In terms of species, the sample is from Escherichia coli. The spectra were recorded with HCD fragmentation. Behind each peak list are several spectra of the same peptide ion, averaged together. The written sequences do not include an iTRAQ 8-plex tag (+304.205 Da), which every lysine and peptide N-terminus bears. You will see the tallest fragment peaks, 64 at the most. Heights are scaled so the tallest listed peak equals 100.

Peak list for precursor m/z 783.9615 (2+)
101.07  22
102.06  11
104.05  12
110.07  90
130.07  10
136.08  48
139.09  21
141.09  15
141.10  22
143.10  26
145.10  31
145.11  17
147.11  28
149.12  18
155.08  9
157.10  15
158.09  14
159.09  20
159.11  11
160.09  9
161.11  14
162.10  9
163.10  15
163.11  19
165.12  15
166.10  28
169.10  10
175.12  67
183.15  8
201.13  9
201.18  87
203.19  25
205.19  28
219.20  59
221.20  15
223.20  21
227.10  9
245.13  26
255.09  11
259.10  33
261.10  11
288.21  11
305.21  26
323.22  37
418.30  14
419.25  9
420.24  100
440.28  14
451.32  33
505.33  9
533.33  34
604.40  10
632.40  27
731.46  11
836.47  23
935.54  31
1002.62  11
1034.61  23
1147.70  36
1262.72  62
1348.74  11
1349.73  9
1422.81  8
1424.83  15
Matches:
1) DLVVSLAYQVR: 99%
Modifications: only the fixed ones | Intensity explained: 32% | Protein match: FKBP-type peptidyl-prolyl cis-trans isomerase SlyD (slyD, P0A9K9) | Order not fixed by the main ion series: S5-A7, Y8-V10
Interpreted peaks: Q immonium (101.07) | Y immonium (136.08) | y1-NH3 (158.09) | y1 (175.12) | whole tag (305.21) | b1 (420.24) | a2 (505.33) | b2 (533.33) | a3 (604.40) | b3 (632.40) | b4 (731.46) | y7 (836.47) | y8 (935.54) | b7 (1002.62) | y9 (1034.61) | y10 (1147.70)